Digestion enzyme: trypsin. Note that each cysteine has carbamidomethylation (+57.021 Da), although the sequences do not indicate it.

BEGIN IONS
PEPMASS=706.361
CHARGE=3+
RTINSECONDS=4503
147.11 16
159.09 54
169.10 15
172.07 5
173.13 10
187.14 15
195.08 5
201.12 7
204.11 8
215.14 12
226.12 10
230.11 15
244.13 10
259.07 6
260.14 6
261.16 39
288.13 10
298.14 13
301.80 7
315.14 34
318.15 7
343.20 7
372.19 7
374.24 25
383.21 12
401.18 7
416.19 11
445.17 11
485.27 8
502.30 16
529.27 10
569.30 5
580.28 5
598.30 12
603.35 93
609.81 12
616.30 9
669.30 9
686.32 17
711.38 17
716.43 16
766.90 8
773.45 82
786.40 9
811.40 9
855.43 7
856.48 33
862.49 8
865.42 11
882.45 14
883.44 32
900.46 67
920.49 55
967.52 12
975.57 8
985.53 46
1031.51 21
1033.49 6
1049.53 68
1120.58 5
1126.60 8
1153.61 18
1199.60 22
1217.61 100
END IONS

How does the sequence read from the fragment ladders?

The precursor appears at m/z 706.361 with charge 3+; its neutral mass is 2116.061 Da.

In the y series, reading runs from the C-terminus and begins at water plus a proton (19.018):
y1 147.11: +128.09 = K
y2 261.16: +114.05 = N
y3 374.24: +113.08 = L/I
y4 502.30: +128.06 = Q
y5 603.35: +101.05 = T
y6 716.43: +113.08 = L/I
y7 773.45: +57.02 = G
y8 920.49: +147.04 = M(+15.99)
y9 1049.53: +129.04 = E
y10 1120.58: +71.05 = A
Going from the last y ion to the whole peptide (MH+): 996.49 = an unread stretch

The b-ion series, read from the N-terminus, with a start of 1.007 (one proton):
b2 215.14: +214.13 = a gap consistent with L/I + T
b4 529.27: +314.13 = a gap consistent with Q + W
b5 616.30: +87.03 = S
b7 786.40: +170.10 = a gap consistent with A + V, or G + L/I
b8 900.46: +114.06 = N

The complement of y 1120.58 lies 97.04 from b 900.46: P

From these steps alone: <gap 214.13><gap 314.13>S<gap 170.10>NPAEM[+15.9949]GLTQLNK. Each L may be isoleucine.

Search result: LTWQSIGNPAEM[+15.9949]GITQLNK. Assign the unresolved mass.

214.13: LT, 214.132 by calculation
314.13: WQ, 314.138 by calculation
170.10: IG, 170.106 by calculation
Peptide mass: 2116.062 Da (calculated).

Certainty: very high
Matched peaks:
y1+	147.11
imm. W	159.09
int. PA	169.10
int. GN	172.07
int. SI-CO	173.13
a2+	187.14
int. SI	201.12
b2+	215.14
int. TQ	230.11
y2-NH3+	244.13
int. TW-CO	260.14
y2+	261.16
int. TW	288.13
int. PAE	298.14
int. WQ	315.14
int. M[+15.9949]GI	318.15
int. ITQ	343.20
int. SIGN	372.19
y3+	374.24
b3-H2O+	383.21
int. TWQ	416.19
int. PAEM[+15.9949]	445.17
y4-NH3+	485.27
y4+	502.30
b4+	529.27
b5-H2O+	598.30
y5+	603.35
b5+	616.30
y13-NH3++	686.32
b6-H2O+	711.38
y6+	716.43
y7+	773.45
b7+	786.40
y8-CH4SO+	856.48
b8-H2O+	882.45
b8-NH3+	883.44
b8+	900.46
y8+	920.49
y9-CH4SO+	985.53
y9-H2O+	1031.51
y9+	1049.53
y10+	1120.58
y11-H2O+	1199.60
y11+	1217.61